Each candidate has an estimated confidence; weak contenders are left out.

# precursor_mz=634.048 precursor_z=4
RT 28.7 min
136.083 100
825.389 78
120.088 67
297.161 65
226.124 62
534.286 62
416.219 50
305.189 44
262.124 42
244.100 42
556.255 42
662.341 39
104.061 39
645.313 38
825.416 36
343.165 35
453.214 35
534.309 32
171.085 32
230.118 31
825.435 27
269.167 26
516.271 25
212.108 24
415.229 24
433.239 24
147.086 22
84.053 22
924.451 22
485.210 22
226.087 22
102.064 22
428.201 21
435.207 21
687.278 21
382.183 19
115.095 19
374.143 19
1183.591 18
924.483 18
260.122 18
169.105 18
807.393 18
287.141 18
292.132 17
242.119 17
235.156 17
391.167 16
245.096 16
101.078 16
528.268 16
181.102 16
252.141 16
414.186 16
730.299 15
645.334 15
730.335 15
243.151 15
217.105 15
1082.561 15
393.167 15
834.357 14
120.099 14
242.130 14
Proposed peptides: {"SSPAGAMGAMFNEVTSAVYQTQGTK": "high, 90%"}
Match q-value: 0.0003 | Precursor neutral mass: 2532.163 Da | Order not shown by the fragments: S1-A4, G5-A9, M10-V14, S16-A17, G23-K25
Fragment matches: 297.161 = int PAGA, 226.124 = int PAG, 534.286 = y5, 416.219 = y4-NH3, 305.189 = y3, 662.341 = y6, 645.313 = y6-NH3, 825.416 = y7, 343.165 = b4, 453.214 = b6-H2O, 516.271 = y5-H2O, 415.229 = y4-H2O, 433.239 = y4, 428.201 = int PAGAM, 382.183 = b5-H2O, 1183.591 = y11, 924.483 = y8, 260.122 = int TSA, 807.393 = y7-H2O, 287.141 = int TQG, 242.119 = int TSA-H2O, 391.167 = int FNE, 730.335 = b9, 1082.561 = y10, 393.167 = int MFN

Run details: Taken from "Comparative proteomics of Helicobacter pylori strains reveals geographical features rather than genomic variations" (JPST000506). Recorded for this sample: organism: Helicobacter pylori. Enzyme used for proteolysis: trypsin.